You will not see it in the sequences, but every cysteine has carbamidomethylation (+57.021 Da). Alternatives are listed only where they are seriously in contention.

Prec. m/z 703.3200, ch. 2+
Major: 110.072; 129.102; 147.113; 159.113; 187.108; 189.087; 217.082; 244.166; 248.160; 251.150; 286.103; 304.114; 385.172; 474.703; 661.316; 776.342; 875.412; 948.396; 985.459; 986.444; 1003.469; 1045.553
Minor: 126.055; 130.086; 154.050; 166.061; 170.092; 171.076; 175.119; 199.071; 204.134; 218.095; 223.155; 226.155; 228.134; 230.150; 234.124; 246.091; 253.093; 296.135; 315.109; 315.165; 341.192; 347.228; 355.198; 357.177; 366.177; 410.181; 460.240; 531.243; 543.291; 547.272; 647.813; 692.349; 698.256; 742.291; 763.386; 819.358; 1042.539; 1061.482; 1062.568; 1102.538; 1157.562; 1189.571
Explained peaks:
ion	m/z
y1	147.113
y2	244.166
y4	460.240
y5	547.272
y6	661.316
y7	776.342
y8	875.412
y9	1003.469
y10	1102.538
y11	1189.571
b2	217.082
b3	304.114
b5	531.243
y1-H2O	129.102
y1-NH3	130.086
y2-H2O	226.155
y3-H2O	355.198
y9-H2O	985.459
y9-NH3	986.444
b2-H2O	199.071
b3-H2O	286.103
b4-H2O	385.172
a2	189.087
int(SV-CO)	159.113
int(SV)	187.108
int(VQ)	228.134
int(SVQ)	315.165
Peptide call: SESVQVDNSSEPK, fairly confident, 90%
Modifications: none; Chemical formula: C56H92N16O26; Monoisotopic mass: 1404.6369 Da; Matched intensity: 62%; Neutral mass: 1404.625 Da; Residues the ladder does not order: S1-E2, S10-E11

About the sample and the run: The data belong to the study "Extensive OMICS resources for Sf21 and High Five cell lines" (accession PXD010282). The study's record names Spodoptera frugiperda and Trichoplusia ni. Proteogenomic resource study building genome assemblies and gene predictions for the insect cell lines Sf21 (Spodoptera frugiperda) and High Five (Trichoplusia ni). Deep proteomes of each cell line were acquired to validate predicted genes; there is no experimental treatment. Conditions of this sample: strain: Sf21; material: cells; extract: tryptic peptides, high pH reversed-phase prefractionated; method: MaxQuant Andromeda peak list, HCD FTMS. Enzyme: trypsin. Note that fragments of known charge are reported as if singly charged.